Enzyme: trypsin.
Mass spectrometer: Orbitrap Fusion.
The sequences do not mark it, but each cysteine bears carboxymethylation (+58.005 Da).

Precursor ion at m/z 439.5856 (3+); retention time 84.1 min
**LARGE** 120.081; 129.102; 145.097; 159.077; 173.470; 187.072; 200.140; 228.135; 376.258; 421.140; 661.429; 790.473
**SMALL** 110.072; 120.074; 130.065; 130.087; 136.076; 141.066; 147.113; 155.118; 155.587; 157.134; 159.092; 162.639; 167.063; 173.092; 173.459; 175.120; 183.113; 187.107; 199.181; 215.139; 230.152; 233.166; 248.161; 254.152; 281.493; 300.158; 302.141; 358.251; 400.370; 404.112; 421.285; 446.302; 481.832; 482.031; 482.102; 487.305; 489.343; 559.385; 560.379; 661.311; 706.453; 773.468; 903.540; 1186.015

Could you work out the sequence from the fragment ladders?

The 3+ precursor at m/z 439.5856 corresponds to a neutral mass of 1315.735 Da.

y ladder, starting at 19.018 for water plus a proton, read from the C-terminus:
y1 147.113: +128.095 = K
y2 248.161: +101.048 = T
y3 376.258: +128.097 = K
y4 489.343: +113.085 = L/I
y5 560.379: +71.036 = A
y6 661.429: +101.050 = T
y7 790.473: +129.044 = E
From the last y ion up to MH+: 526.27 = a gap, left open

Reading the b ions from the N-terminus, with a proton (1.007) as the start:
b ion 187.072: +186.065 = a gap consistent with W, or A + D, or E + G
b ion 300.158: +113.086 = L/I

b 300.158 plus y 790.473 differs from the neutral mass plus two protons by 227.12 = a gap consistent with A + R, or L/I + N, or Q + V

What the steps support is [186.065]L[227.12]ETALKTK; they leave the rest open. Any L could be I.

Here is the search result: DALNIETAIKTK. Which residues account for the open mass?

186.065: DA, 186.064 by calculation
227.12: NI, 227.127 by calculation
The whole peptide comes to 1315.735 Da, against 1315.735 measured.

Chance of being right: 99%
Identified fragments:
| m/z | ion |
|---|---|
| 129.102 | y1-H2O |
| 130.087 | y1-NH3 |
| 147.113 | y1 |
| 159.077 | a2 |
| 187.072 | b2 |
| 230.152 | y2-H2O |
| 248.161 | y2 |
| 300.158 | b3 |
| 358.251 | y3-H2O |
| 376.258 | y3 |
| 489.343 | y4 |
| 560.379 | y5 |
| 661.429 | y6 |
| 790.473 | y7 |